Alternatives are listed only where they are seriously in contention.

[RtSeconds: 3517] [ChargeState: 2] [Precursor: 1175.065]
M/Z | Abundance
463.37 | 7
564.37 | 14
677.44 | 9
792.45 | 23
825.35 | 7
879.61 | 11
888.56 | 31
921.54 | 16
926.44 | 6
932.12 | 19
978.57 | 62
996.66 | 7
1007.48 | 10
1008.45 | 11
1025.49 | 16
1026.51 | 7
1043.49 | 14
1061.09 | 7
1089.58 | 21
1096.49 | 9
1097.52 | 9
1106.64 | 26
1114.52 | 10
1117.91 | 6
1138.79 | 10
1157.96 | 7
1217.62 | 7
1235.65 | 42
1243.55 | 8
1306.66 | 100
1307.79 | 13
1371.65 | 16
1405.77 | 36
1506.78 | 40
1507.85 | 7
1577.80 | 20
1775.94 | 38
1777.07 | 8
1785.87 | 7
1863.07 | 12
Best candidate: NNEESPTATVAEQGEDITSK(tmt) (prob. 99%)
Modified residues: a TMT 6/10/11-plex tag on K20
Formula: C93[13C]4H158N25[15N]O41
Theoretical neutral mass: 2348.1182 Da
Share of listed intensity explained: 94%
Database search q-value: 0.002
Protein match: Peptidyl-prolyl cis-trans isomerase FKBP5 (FKBP5, Q13451)
Location: 9-28
Species: Homo sapiens
Residues whose order the peaks leave open: P6-T7, S19-K20
Peak annotations: y2 463.37, y3 564.37, y4 677.44, y5 792.45, b8-H2O 825.35, y15-H2O^2 879.61, y15^2 888.56, y6 921.54, b9-H2O 926.44, y16^2 932.12, y7 978.57, y17^2 996.66, b10-H2O 1025.49, b10 1043.49, y18^2 1061.09, y8-NH3 1089.58, b11-H2O 1096.49, b11-NH3 1097.52, y8 1106.64, b11 1114.52, y19^2 1117.91, y9-H2O 1217.62, y9 1235.65, b12 1243.55, y10 1306.66, y10+i 1307.79, b13 1371.65, y11 1405.77, y12 1506.78, y12+i 1507.85, y13 1577.80, y15 1775.94, y15+i 1777.07, b17 1785.87, y16 1863.07

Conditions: The sample was obtained from Homo sapiens. Experimental condition: fraction: 2. The digesting enzyme was trypsin. Spectra from Orbitrap Fusion Lumos, fragmentation method CID. Expect fragment mass errors of up to 0.5 m/z.